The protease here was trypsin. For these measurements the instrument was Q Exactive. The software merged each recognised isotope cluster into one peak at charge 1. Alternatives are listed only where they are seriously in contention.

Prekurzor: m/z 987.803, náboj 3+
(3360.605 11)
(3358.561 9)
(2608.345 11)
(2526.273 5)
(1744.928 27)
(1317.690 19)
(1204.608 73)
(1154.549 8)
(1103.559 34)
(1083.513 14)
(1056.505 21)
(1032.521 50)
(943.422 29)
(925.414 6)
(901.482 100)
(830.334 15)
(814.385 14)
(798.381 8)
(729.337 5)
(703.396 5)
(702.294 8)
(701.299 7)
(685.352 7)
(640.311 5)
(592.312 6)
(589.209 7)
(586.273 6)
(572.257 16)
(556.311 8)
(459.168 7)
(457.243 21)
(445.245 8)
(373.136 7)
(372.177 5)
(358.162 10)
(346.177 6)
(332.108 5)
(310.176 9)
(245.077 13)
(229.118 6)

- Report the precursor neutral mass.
  2960.387 Da, i.e. (m/z − 1.00728) × 3.

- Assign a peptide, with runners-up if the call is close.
  IDVDELEELSEDEQITAMPTFVFYK
Posterior probability: 99%

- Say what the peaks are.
  y7+ (901.48); y10+ (1204.61); y8+ (1032.52); y9+ (1103.56); b8+ (943.42); b9+ (1056.51); y3+ (457.24); y11+ (1317.69); b5+ (572.26); b7+ (814.39); internal-DE (245.08); internal-DEL (358.16); y2+ (310.18); internal-PTFV (445.25); y4+ (556.31); internal-DEQ (373.14); b2+ (229.12); b8-H2O+ (925.41); internal-PTF (346.18); internal-PTFVF (592.31); internal-ELE (372.18); internal-SED (332.11)

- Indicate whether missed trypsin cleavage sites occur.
  No missed cleavages.

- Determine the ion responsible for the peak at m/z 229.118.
  The peak at m/z 229.118 is the ion b2+, which here means the first 2 residues (ID), charge 1+.

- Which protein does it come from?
  Thioredoxin domain-containing protein (NEMVEDRAFT_v1g162401, A7RT76), residues 68 to 92.

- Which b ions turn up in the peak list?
  b2, b5, b7, b8 and b9.